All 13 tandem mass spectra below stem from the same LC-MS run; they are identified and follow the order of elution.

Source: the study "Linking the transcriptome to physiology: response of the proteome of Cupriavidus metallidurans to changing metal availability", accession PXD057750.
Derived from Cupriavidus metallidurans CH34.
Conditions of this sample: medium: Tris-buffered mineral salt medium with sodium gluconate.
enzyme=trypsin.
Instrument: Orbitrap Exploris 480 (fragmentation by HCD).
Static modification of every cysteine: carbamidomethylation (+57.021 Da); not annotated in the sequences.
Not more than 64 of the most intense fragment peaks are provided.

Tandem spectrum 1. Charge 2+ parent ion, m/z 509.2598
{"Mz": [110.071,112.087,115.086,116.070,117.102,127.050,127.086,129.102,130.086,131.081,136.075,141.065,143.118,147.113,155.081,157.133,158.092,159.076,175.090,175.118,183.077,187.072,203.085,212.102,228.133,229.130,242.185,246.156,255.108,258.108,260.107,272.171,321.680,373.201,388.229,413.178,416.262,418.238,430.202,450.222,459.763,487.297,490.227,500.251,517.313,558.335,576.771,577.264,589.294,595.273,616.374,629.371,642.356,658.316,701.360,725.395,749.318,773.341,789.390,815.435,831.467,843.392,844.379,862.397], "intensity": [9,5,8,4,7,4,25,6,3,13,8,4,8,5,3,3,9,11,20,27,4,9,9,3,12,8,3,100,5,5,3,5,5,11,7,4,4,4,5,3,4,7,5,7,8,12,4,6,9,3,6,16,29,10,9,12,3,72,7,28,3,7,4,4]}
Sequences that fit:
1) AMGEAAVAAAR	99%
Calculated monoisotopic mass: 1016.5073 Da
Share of listed intensity explained: 39%
Bonds covered: 8 of 10
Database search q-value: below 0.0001
Neutral mass: 1016.505 Da
Residues the ladder does not order: A1-M2
Annotated peaks: 112.087 (imm(R-NH3)); 158.092 (y1-NH3); 175.090 (a2); 175.118 (y1); 203.085 (b2); 229.130 (y2-NH3); 246.156 (y2); 258.108 (int GEA); 260.107 (b3); 388.229 (y4); 487.297 (y5); 500.251 (p-H2O++); 558.335 (y6); 629.371 (y7); 815.435 (y9)

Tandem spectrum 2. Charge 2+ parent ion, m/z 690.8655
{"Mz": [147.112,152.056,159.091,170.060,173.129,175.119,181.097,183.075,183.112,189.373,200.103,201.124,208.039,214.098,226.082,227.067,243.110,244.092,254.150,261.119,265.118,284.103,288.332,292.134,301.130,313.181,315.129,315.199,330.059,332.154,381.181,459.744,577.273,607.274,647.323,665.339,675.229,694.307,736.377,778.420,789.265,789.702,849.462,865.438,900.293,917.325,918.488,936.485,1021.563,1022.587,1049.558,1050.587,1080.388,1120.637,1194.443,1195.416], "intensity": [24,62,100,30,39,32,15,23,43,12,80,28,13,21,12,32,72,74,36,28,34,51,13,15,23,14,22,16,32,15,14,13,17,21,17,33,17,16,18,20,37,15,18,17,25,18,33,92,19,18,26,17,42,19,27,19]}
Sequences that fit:
1) VTALAQHGSAIAQN	90%
Calculated monoisotopic mass: 1379.7157 Da
Share of listed intensity explained: 34%
Bonds covered: 6 of 13
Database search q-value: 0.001
Neutral mass: 1379.716 Da
Residues the ladder does not order: V1-T2, A3-G8, Q13-N14
Annotated peaks: 173.129 (a2); 183.112 (b2-H2O); 201.124 (b2); 243.110 (y2-H2O); 244.092 (y2-NH3); 254.150 (b3-H2O); 261.119 (y2); 315.129 (y3-NH3); 332.154 (y3); 459.744 (b10-H2O++); 778.420 (b8); 865.438 (b9); 918.488 (b10-H2O); 936.485 (b10); 1049.558 (b11)

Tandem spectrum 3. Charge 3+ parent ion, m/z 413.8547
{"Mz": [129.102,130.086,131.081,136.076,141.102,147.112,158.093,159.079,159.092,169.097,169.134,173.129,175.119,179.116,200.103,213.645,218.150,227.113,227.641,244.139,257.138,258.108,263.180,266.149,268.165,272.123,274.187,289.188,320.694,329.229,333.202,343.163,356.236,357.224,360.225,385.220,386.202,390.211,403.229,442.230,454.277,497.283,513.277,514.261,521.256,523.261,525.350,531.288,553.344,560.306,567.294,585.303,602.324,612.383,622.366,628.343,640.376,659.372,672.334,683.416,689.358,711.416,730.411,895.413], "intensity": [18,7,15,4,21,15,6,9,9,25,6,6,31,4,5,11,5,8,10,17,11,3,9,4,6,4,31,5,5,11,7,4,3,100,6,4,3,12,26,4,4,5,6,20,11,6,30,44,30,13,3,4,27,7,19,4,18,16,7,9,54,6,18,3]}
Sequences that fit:
1) KMDESGAMGWK	90%
Calculated monoisotopic mass: 1238.5424 Da
Share of listed intensity explained: 8%
Bonds covered: 3 of 10
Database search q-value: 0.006
Neutral mass: 1238.542 Da
Residues the ladder does not order: K1-A7, G9-W10
Annotated peaks: 129.102 (y1-H2O); 130.086 (y1-NH3); 147.112 (y1); 159.092 (imm(W)); 390.211 (y3); 521.256 (y4)

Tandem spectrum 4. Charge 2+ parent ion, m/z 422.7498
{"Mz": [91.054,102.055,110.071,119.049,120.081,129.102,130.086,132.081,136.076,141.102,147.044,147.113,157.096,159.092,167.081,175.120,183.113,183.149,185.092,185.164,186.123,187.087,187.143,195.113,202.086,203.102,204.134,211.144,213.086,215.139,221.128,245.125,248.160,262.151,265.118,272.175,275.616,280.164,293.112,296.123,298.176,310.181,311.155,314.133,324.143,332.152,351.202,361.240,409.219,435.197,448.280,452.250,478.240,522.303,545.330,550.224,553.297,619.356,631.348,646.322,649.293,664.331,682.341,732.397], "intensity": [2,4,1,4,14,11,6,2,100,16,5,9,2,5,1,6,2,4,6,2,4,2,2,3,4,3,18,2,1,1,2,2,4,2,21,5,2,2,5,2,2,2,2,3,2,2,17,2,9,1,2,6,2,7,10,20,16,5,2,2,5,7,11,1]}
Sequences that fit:
1) IWPSITK	90%
Calculated monoisotopic mass: 843.4854 Da
Share of listed intensity explained: 12%
Bonds covered: 5 of 6
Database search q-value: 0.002
Neutral mass: 843.485 Da
Residues the ladder does not order: I1-W2
Annotated peaks: 129.102 (y1-H2O); 130.086 (y1-NH3); 147.113 (y1); 159.092 (imm(W)); 248.160 (y2); 272.175 (a2); 361.240 (y3); 448.280 (y4); 545.330 (y5)
Further peaks fit a co-eluting peptide: YRDDVPLFSR (3+, m/z 423.22): 175.120 (y1); 262.151 (y2); 409.219 (y3); 435.197 (b3); 522.303 (y4); 550.224 (b4); 619.356 (y5); 649.293 (b5)

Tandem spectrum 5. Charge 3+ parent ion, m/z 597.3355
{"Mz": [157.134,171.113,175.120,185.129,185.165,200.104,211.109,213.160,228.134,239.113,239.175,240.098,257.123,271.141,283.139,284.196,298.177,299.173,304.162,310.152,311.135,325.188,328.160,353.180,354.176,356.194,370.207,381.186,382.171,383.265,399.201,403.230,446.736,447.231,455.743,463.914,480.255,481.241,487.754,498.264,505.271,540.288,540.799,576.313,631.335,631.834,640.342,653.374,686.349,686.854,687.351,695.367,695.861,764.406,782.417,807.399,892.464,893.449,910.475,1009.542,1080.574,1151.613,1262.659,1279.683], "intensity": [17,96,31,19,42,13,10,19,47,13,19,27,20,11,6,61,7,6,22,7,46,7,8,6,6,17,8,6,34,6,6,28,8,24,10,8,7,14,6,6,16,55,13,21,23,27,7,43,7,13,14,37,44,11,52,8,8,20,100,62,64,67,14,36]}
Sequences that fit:
1) VAIVQQAAVQELHVER	99%
Calculated monoisotopic mass: 1788.9846 Da
Share of listed intensity explained: 82%
Bonds covered: 14 of 15
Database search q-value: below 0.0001
Neutral mass: 1788.985 Da
Residues the ladder does not order: V1-A2
Annotated peaks: 157.134 (int AI-CO); 171.113 (b2); 175.120 (y1); 185.129 (int AI); 185.165 (int IV-CO); 200.104 (int QA); 213.160 (int IV); 228.134 (int VQ); 257.123 (int QQ); 271.141 (int QAA); 284.196 (b3); 299.173 (int AVQ); 304.162 (y2); 328.160 (int QQA); 356.194 (int VQQ); 370.207 (int QAAV); 383.265 (b4); 399.201 (int QQAA); 403.230 (y3); 446.736 (y7-H2O++); 447.231 (y7-NH3++); 455.743 (y7++); 505.271 (y8++); 540.288 (y4); 540.799 (y9++); 576.313 (y10++); 631.335 (y11-H2O++); 631.834 (y11-NH3++); 640.342 (y11++); 653.374 (y5); 695.367 (y12-H2O++); 695.861 (y12-NH3++); 764.406 (y6-H2O); 782.417 (y6); 892.464 (y7-H2O); 893.449 (y7-NH3); 910.475 (y7); 1009.542 (y8); 1080.574 (y9); 1151.613 (y10); 1262.659 (y11-NH3); 1279.683 (y11)

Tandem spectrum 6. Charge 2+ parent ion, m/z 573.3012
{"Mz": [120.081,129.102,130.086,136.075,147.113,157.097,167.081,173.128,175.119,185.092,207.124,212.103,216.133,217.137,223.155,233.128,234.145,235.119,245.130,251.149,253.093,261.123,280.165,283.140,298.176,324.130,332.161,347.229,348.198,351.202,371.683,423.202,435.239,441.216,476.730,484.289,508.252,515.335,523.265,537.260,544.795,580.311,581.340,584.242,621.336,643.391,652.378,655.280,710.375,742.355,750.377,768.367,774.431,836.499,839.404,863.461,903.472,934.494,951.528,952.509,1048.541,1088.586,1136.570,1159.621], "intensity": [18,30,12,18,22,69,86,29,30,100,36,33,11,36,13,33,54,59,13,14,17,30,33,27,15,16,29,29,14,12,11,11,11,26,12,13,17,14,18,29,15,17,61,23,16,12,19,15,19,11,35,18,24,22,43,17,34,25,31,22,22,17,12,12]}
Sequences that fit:
1) PNAIEFIADR	90%
Calculated monoisotopic mass: 1144.5877 Da
Share of listed intensity explained: 14%
Bonds covered: 6 of 9
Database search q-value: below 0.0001
Neutral mass: 1144.588 Da
Residues the ladder does not order: F6-D9
Annotated peaks: 120.081 (imm(F)); 175.119 (y1); 212.103 (b2); 283.140 (b3); 621.336 (y5); 750.377 (y6); 863.461 (y7); 934.494 (y8); 1048.541 (y9)

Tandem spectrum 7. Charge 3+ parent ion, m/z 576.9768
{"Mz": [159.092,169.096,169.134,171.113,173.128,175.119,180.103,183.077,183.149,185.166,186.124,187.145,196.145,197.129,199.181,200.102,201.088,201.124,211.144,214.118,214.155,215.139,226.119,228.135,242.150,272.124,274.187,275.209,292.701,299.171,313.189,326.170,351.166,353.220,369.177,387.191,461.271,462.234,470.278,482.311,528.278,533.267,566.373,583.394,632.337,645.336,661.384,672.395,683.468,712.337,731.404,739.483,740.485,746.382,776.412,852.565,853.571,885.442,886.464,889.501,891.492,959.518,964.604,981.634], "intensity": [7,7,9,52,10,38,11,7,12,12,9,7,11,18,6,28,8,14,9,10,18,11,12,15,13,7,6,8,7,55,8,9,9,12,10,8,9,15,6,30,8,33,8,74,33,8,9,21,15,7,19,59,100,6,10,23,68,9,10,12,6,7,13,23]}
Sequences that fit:
1) AQIAASDLDLVVAGTER	99%
Calculated monoisotopic mass: 1727.9054 Da
Share of listed intensity explained: 17%
Bonds covered: 9 of 16
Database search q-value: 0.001
Neutral mass: 1727.909 Da
Residues the ladder does not order: A1-Q2, A4-L8, G14-E16
Annotated peaks: 175.119 (y1); 183.077 (b2-NH3); 200.102 (b2); 313.189 (b3); 462.234 (y4); 533.267 (y5); 632.337 (y6); 731.404 (y7); 885.442 (b9); 959.518 (y9)
Further peaks fit a co-eluting peptide: AVQLGVPLVVR (2+, m/z 575.87): 171.113 (b2); 274.187 (y2); 299.171 (b3); 583.394 (y5); 739.483 (y7); 852.565 (y8)

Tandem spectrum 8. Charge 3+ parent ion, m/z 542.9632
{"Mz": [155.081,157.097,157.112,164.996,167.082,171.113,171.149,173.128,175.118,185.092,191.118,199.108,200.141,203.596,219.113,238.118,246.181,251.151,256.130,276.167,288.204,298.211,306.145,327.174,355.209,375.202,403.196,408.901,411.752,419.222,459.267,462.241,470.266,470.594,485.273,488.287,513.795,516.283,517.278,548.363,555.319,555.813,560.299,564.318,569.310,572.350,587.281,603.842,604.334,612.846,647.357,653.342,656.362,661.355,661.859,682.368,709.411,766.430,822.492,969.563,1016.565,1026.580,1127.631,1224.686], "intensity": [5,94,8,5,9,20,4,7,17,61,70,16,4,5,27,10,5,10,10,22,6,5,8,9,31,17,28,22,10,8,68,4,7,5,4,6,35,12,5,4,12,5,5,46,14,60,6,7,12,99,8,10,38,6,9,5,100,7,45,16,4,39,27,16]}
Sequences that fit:
1) FAPSPTGFIHLGNIR	99%
Calculated monoisotopic mass: 1625.8678 Da
Share of listed intensity explained: 85%
Bonds covered: 12 of 14
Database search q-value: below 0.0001
Neutral mass: 1625.868 Da
Residues the ladder does not order: F1-A2, G12-N13
Annotated peaks: 157.097 (int PS-CO); 167.082 (int PS-H2O); 171.113 (int LG); 175.118 (y1); 185.092 (int PS); 191.118 (a2); 199.108 (int PT); 219.113 (b2); 238.118 (int APS-H2O); 251.151 (int IH); 256.130 (int APS); 288.204 (y2); 306.145 (int TGF); 355.209 (y6++); 375.202 (a4); 403.196 (b4); 411.752 (y7++); 459.267 (y4); 513.795 (y9++); 516.283 (int PTGFI); 555.319 (y5-NH3); 564.318 (y10++); 572.350 (y5); 587.281 (int PSPTGF); 603.842 (y11-H2O++); 604.334 (y11-NH3++); 612.846 (y11++); 647.357 (y12-H2O++); 653.342 (int PTGFIH); 656.362 (y12++); 709.411 (y6); 822.492 (y7); 969.563 (y8); 1026.580 (y9); 1127.631 (y10); 1224.686 (y11)

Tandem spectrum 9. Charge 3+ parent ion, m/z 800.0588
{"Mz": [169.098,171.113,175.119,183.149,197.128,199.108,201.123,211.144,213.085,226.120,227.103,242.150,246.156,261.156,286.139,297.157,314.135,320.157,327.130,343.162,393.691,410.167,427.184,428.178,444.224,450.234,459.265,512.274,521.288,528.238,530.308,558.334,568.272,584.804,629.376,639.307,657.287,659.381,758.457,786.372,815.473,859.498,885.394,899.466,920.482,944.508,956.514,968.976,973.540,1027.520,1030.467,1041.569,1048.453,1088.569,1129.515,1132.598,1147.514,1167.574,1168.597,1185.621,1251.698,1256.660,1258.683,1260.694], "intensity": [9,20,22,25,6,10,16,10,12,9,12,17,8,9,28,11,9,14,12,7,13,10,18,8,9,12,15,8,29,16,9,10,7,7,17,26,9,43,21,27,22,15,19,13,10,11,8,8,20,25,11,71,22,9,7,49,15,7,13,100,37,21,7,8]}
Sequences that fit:
1) GLDLGADDYM[+15.9949]AKPFALSELEAR	90%
Calculated monoisotopic mass: 2397.1522 Da
Share of listed intensity explained: 12%
Bonds covered: 6 of 21
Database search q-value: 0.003
Neutral mass: 2397.155 Da
Residues the ladder does not order: G1-L2, L4-A11, P13-E20
Annotated peaks: 171.113 (b2); 175.119 (y1); 246.156 (y2); 286.139 (b3); 1132.598 (y10); 1260.694 (y11)

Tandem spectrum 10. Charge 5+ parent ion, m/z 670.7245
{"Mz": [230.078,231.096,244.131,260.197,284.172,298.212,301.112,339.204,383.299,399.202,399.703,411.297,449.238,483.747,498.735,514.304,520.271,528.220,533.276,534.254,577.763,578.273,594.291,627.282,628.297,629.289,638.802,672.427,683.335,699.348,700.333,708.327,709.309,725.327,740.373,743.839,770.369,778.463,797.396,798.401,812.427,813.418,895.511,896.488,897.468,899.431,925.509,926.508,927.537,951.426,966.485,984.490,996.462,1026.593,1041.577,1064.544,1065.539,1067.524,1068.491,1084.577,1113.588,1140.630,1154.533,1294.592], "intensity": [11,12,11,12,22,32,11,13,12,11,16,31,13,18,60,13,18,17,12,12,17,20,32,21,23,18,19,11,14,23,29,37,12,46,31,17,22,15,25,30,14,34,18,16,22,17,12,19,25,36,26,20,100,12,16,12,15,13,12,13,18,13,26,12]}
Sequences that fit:
1) IEHVDMPELTELASLNAAGGFSAPESYAHHR	90%
Calculated monoisotopic mass: 3348.5833 Da
Share of listed intensity explained: 36%
Bonds covered: 13 of 30
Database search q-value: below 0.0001
Neutral mass: 3348.586 Da
Residues the ladder does not order: I1-D5, P7-E8, L9-E11, L12-A17, G19-F21, P24-E25, H29-R31
Annotated peaks: 449.238 (y3); 498.735 (y8++); 520.271 (y4); 534.254 (y9++); 577.763 (y10++); 594.291 (b5); 638.802 (b11-H2O++); 683.335 (y5); 708.327 (y13++); 725.327 (b6); 743.839 (y14++); 770.369 (y6); 951.426 (b8); 996.462 (y8); 1154.533 (y10); 1294.592 (b11)
Further peaks fit a co-eluting peptide: HFDQVIGVSVLLSVDNHK (3+, m/z 669.69): 284.172 (y2); 528.220 (b4); 740.373 (b6); 797.396 (b7); 812.427 (y7); 925.509 (y8)

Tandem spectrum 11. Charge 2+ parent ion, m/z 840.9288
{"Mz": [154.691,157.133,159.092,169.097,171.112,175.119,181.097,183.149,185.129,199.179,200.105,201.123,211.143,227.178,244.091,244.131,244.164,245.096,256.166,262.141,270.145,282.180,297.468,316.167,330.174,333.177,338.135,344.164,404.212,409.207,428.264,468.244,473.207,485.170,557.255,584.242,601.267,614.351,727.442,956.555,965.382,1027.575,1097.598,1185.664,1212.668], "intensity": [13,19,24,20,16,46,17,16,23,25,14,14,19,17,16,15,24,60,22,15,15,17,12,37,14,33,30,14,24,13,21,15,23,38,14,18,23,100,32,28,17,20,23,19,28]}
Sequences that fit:
1) [-17.0265]-QEPM[+15.9949]VEQLLPLAADK	99%
Calculated monoisotopic mass: 1679.8440 Da
Share of listed intensity explained: 42%
Bonds covered: 8 of 14
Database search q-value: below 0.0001
Neutral mass: 1679.843 Da
Residues the ladder does not order: Q1-P3, E6-L8, P10-L11, D14-K15
Annotated peaks: 244.131 (y2-H2O); 256.166 (int LAA); 262.141 (y2); 282.180 (int PLA); 333.177 (y3); 338.135 (b3); 344.164 (int PM[+15.9949]V); 404.212 (y4); 468.244 (int PLAAD); 473.207 (int EPM[+15.9949]V); 485.170 (b4); 584.242 (b5); 601.267 (int PM[+15.9949]VEQ); 614.351 (y6); 727.442 (y7); 1097.598 (y10)

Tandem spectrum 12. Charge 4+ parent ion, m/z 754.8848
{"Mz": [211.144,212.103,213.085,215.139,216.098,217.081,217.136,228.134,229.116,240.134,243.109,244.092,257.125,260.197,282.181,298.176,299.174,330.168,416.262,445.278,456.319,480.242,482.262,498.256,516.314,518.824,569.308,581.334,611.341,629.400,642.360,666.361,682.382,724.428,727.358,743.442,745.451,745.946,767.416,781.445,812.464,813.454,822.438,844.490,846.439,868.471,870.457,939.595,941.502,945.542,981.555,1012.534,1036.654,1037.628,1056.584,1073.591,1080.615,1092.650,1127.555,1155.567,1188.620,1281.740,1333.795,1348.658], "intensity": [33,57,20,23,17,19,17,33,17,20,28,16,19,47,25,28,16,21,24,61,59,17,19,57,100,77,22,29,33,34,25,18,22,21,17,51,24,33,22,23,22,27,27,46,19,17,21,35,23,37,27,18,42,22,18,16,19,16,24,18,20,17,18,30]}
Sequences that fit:
1) GTAPALTDILGGQVNLM[+15.9949]CDQTTNIAGQLK	90%
Calculated monoisotopic mass: 3015.5005 Da
Share of listed intensity explained: 45%
Bonds covered: 11 of 28
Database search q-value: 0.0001
Neutral mass: 3015.510 Da
Residues the ladder does not order: G1-D8, I9-M17, G26-Q27, L28-K29
Annotated peaks: 212.103 (b3-H2O); 228.134 (int LGG); 240.134 (int APA); 243.109 (int GGQ); 257.125 (int AGQ); 260.197 (y2); 282.181 (int PAL); 299.174 (int NIA); 330.168 (int LTD); 445.278 (y4); 498.256 (int PALTD); 516.314 (y5); 611.341 (int PALTDI); 629.400 (y6); 727.358 (b8); 743.442 (y7); 822.438 (b9-H2O); 844.490 (y8); 945.542 (y9); 1056.584 (y10-NH3); 1073.591 (y10); 1188.620 (y11); 1348.658 (y12)

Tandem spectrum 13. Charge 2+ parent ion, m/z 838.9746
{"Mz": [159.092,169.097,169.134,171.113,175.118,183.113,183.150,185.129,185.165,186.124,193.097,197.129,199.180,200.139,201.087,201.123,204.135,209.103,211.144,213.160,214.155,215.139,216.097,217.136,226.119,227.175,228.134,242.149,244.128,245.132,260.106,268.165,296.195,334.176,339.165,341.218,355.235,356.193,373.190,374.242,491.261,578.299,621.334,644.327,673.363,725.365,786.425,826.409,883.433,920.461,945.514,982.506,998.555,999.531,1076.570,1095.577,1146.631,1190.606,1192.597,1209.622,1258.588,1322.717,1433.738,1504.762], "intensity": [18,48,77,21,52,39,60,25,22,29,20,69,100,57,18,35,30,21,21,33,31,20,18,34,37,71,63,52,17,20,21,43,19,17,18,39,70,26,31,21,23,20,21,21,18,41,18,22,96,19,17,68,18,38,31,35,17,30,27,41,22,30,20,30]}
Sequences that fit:
1) IIQINLVGTFSCIAK	99%
Calculated monoisotopic mass: 1675.9331 Da
Share of listed intensity explained: 37%
Bonds covered: 10 of 14
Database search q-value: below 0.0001
Neutral mass: 1675.935 Da
Residues the ladder does not order: C12-K15
Annotated peaks: 199.180 (a2); 200.139 (y2-H2O); 201.123 (y2-NH3); 227.175 (b2); 341.218 (int INL); 355.235 (b3); 356.193 (int QIN); 491.261 (y4); 578.299 (y5); 725.365 (y6); 826.409 (y7); 883.433 (y8); 982.506 (y9); 1095.577 (y10); 1192.597 (y11-NH3); 1209.622 (y11); 1322.717 (y12); 1433.738 (y13-NH3)